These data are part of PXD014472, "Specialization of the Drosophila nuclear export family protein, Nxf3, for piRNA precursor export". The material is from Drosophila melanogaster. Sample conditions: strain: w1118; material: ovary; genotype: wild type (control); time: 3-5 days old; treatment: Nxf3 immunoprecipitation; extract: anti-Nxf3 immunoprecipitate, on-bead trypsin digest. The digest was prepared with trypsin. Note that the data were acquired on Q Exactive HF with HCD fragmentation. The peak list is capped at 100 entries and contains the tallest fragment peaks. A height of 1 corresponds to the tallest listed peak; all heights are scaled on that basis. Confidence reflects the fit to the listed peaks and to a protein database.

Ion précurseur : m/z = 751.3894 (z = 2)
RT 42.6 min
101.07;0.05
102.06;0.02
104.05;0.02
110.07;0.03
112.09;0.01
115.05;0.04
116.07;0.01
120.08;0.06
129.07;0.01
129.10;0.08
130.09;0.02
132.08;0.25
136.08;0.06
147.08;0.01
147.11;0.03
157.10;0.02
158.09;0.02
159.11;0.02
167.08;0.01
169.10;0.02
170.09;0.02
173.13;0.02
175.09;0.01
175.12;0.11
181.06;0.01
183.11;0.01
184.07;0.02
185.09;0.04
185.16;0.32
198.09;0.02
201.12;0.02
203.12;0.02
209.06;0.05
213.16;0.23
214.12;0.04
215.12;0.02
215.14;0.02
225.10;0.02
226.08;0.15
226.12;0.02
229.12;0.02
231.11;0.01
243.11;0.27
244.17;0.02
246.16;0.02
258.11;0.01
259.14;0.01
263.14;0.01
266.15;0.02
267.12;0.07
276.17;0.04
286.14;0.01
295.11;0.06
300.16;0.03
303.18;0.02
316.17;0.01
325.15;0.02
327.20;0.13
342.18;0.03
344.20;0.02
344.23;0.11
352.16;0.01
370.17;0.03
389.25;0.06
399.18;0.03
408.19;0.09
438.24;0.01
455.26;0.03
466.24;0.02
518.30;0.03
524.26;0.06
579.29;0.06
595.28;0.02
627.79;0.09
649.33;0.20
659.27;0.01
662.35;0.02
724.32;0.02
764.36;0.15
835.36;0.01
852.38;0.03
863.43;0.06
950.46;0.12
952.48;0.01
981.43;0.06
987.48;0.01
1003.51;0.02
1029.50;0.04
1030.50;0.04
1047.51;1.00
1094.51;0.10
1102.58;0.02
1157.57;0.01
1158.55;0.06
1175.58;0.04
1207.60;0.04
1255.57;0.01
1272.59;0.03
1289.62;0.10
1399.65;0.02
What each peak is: 101.07 -> imm Q, 102.06 -> imm E, 104.05 -> imm M, 112.09 -> imm R-NH3, 157.10 -> internal-PS-CO, 158.09 -> y1-NH3, 167.08 -> internal-PS-H2O, 175.12 -> y1, 185.09 -> internal-PS, 185.16 -> a2, 213.16 -> b2, 214.12 -> internal-VN, 215.14 -> internal-LT, 226.12 -> internal-QP, 243.11 -> internal-NQ, 259.14 -> y2-NH3, 276.17 -> y2, 327.20 -> b3, 342.18 -> internal-VNQ, 389.25 -> y3, 399.18 -> internal-PSVD, 438.24 -> b4-NH3, 455.26 -> b4, 518.30 -> y4, 524.26 -> y9++, 579.29 -> y10-H2O++, 649.33 -> y5, 764.36 -> y6, 863.43 -> y7, 950.46 -> y8, 1029.50 -> y9-H2O, 1030.50 -> y9-NH3, 1047.51 -> y9, 1157.57 -> y10-H2O, 1158.55 -> y10-NH3, 1175.58 -> y10, 1272.59 -> y11-NH3, 1289.62 -> y11
Candidates, best first: {"LVNQPSVDMELTR": "99%"}
Chemical formula: C63H108N18O22S | Bond coverage: 11 of 12 | Protein: Isochorismatase domain-containing protein 1 (Dmel\CG3663, Q9W127) | Species: Drosophila melanogaster | Residues the ladder does not order: L1-V2